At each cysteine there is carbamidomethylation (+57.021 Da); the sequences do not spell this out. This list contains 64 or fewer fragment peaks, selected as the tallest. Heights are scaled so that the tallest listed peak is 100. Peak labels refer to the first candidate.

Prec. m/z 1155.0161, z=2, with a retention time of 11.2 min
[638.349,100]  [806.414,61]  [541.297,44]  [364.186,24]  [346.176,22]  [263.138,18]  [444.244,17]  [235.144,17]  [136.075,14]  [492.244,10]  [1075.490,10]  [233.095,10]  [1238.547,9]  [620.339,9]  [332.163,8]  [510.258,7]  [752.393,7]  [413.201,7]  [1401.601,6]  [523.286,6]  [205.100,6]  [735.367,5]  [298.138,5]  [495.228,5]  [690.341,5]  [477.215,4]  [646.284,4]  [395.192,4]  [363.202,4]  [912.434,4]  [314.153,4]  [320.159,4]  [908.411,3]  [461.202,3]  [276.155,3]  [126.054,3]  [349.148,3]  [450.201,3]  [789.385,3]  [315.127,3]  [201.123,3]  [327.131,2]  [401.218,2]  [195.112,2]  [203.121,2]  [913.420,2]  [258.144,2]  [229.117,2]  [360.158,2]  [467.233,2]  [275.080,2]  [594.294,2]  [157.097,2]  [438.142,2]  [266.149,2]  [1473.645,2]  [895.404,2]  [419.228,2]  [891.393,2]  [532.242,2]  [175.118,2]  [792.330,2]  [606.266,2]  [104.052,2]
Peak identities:
- 276.155: y2
- 444.244: y4
- 541.297: y5
- 638.349: y6
- 752.393: y7
- 1075.490: y9
- 1238.547: y10
- 1401.601: y11
- 263.138: b2
- 364.186: b3
- 495.228: b4
- 594.294: b5
- 908.411: b8
- 258.144: y2-H2O
- 523.286: y5-H2O
- 620.339: y6-H2O
- 735.367: y7-NH3
- 895.404: y8-NH3
- 346.176: b3-H2O
- 477.215: b4-H2O
- 891.393: b8-NH3
- 235.144: a2
- 467.233: a4
- 195.112: int. PP
- 201.123: int. VT
- 205.100: int. TM-CO
- 229.117: int. VE
- 233.095: int. TM
- 266.149: int. PPA
- 275.080: int. CN
- 298.138: int. PAE
- 314.153: int. VTM-H2O
- 315.127: int. ENA
- 327.131: int. YY
- 332.163: int. VTM
- 349.148: int. NAY
- 360.158: int. MVE
- 363.202: int. PPPA
- 395.192: int. PPAE
- 438.142: int. YCN
- 461.202: int. TMVE
- 492.244: int. PPPAE
- 104.052: imm(M)
- 136.075: imm(Y)
Proposed peptide: YVTMVENAYYYCNPPPAEK [0.99]
Elemental formula: C105H149N23O32S2; Precursor mass error: -0.2 ppm; Share of listed intensity explained: 77%; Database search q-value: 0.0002; Precursor neutral mass: 2308.018 Da; Stretches of unproven order: Y1-V2, E6-A8, Y11-C12, P16-A17, E18-K19

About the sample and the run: The sample was digested using trypsin. The peptides were measured on Orbitrap Fusion Lumos.